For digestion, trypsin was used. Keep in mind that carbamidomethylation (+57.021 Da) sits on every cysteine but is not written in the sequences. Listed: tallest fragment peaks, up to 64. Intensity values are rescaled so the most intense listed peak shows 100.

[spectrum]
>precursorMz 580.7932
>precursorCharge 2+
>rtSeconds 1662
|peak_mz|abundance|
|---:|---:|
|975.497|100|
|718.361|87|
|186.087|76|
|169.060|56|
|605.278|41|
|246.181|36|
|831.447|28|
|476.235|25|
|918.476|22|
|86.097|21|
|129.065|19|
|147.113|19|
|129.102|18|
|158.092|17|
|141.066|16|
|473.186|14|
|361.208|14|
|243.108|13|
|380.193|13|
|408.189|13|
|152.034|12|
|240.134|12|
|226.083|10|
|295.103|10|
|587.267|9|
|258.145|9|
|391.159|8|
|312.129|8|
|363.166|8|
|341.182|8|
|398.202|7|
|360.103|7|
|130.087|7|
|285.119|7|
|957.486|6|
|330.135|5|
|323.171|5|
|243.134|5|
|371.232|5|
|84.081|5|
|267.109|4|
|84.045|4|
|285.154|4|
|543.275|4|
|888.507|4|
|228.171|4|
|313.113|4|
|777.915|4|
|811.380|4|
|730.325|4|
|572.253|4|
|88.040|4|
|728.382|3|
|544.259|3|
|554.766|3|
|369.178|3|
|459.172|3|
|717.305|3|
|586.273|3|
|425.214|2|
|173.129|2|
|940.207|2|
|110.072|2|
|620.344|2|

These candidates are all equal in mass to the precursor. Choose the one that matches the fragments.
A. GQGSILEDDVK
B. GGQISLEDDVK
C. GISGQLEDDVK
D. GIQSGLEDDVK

Answer: A, GQGSILEDDVK. Totals of matched b and y ions: 11 for A, 8 for B, 7 for C and 6 for D.

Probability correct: 99%
Fragment ions:
y9	975.497
y6	718.361
b2	186.087
b2-NH3	169.060
y5	605.278
y2	246.181
y7	831.447
y4	476.235
y8	918.476
immonium L/I	86.097
y1	147.113
y1-H2O	129.102
a2	158.092
int LEDD	473.186
y3	361.208
b3	243.108
int GSI-H2O	240.134
b3-NH3	226.083
y5-H2O	587.267
int GSI	258.145
b4-H2O	312.129
int EDD	360.103
y1-NH3	130.087
y9-H2O	957.486
int LE	243.134
immonium K-NH3	84.081
immonium E-H2O	84.045
y10-H2O^2	543.275
y2-H2O	228.171
b4-NH3	313.113
immonium D	88.040
int EDDV	459.172
b5-H2O	425.214